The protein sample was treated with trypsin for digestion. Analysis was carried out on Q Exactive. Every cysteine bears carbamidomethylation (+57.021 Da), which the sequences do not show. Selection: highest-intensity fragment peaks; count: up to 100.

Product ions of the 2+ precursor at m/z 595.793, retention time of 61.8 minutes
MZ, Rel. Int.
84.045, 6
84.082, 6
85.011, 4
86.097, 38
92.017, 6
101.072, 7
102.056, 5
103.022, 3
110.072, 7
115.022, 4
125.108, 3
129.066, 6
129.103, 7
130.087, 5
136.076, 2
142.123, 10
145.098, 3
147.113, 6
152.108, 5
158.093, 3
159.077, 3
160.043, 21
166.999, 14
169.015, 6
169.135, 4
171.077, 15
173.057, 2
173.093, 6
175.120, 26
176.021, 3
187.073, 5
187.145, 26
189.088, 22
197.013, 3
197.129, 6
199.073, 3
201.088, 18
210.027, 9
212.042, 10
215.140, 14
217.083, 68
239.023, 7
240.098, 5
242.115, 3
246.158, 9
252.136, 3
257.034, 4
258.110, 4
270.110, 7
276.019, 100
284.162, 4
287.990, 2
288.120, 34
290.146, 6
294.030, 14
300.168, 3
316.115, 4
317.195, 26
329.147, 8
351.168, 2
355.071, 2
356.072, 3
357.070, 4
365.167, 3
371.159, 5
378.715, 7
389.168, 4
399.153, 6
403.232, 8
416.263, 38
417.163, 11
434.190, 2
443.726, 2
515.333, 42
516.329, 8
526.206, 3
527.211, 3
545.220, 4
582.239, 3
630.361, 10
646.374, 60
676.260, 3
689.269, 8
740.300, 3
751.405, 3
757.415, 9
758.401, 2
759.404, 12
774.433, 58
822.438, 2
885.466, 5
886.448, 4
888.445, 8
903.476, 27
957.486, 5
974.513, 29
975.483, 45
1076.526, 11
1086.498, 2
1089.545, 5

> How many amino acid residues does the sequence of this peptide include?
It contains 11 residues.

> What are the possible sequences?
TDAEQMVVAAR (very high)

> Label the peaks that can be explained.
Imm-E-H2O at 84.045, Imm-Q at 101.072, Imm-E at 102.056, y1-NH3 at 158.093, int DA-CO at 159.077, int AE-CO at 173.093, y1 at 175.120, int DA at 187.073, a2 at 189.088, b2-H2O at 199.073, int AE at 201.088, b2 at 217.083, int EQ-H2O at 240.098, y2 at 246.158, int EQ at 258.110, b3-H2O at 270.110, b3 at 288.120, y3-NH3 at 300.168, int DAE at 316.115, y3 at 317.195, int AEQ at 329.147, a4 at 389.168, b4-H2O at 399.153, y4 at 416.263, b4 at 417.163, y8-NH3^2 at 443.726, y5 at 515.333, b5-H2O at 527.211, b5 at 545.220, y6 at 646.374, b6 at 676.260, y7 at 774.433, y8-H2O at 885.466, y8-NH3 at 886.448, y8 at 903.476, y9-NH3 at 957.486, y9 at 974.513, y10 at 1089.545
Probable second peptide in the scan: LTSEENLIDR, charge 2, m/z 595.31; its peaks: b2 at 215.140, y2 at 290.146, y3 at 403.232, y5 at 630.361, y6 at 759.404, y7 at 888.445, y8 at 975.483, y9 at 1076.526